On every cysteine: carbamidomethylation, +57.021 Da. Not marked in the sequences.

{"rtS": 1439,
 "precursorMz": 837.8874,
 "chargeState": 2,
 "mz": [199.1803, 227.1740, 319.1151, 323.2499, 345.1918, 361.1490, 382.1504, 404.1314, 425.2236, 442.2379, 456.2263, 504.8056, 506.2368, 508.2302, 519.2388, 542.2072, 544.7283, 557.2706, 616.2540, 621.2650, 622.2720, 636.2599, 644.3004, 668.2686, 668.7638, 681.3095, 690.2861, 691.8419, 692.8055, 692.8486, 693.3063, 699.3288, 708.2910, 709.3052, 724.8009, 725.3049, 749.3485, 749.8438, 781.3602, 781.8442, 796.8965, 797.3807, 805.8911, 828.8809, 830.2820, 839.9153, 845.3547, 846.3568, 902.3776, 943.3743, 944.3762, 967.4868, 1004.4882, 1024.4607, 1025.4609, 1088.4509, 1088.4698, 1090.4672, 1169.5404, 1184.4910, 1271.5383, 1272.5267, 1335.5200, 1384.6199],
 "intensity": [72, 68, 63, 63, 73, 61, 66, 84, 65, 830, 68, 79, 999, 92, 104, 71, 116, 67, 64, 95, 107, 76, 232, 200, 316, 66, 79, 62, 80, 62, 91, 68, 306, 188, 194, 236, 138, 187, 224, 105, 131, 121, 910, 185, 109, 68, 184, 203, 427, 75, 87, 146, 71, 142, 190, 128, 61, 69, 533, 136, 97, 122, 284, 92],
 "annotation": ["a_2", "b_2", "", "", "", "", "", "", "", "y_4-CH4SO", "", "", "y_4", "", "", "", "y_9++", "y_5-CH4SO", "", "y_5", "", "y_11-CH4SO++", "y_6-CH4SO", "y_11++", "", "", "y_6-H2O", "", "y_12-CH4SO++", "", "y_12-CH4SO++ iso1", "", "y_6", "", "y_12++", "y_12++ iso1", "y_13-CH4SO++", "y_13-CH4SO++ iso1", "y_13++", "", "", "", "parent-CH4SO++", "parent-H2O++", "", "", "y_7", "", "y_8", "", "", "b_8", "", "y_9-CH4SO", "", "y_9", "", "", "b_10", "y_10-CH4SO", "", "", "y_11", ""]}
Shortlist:
* LLISCWGHSDPSM[Oxidation]R (99%)
Modified residues: oxidation on M13
Formula: C71H111N21O22S2
Calculated mass: 1673.7654 Da
Error: -3.1 ppm
Intensity explained: 68%
Protein match: 5'-3' exonuclease PLD3 (Pld3, O35405)
Taxon: Mus musculus
Observed mass: 1673.760 Da
Order taken from the database: S4-C5, P11-R14

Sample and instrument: The sample is from Mus musculus. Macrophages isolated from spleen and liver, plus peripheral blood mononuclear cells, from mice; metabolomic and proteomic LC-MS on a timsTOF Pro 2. Sample details: material: spleen macrophages; health: beta-thalassemia; genotype: Hbbth3/+ (heterozygous beta1/beta2 globin deletion). Enzymatic digestion was performed using trypsin. Measurements were performed with timsTOF Pro 2 as the instrument.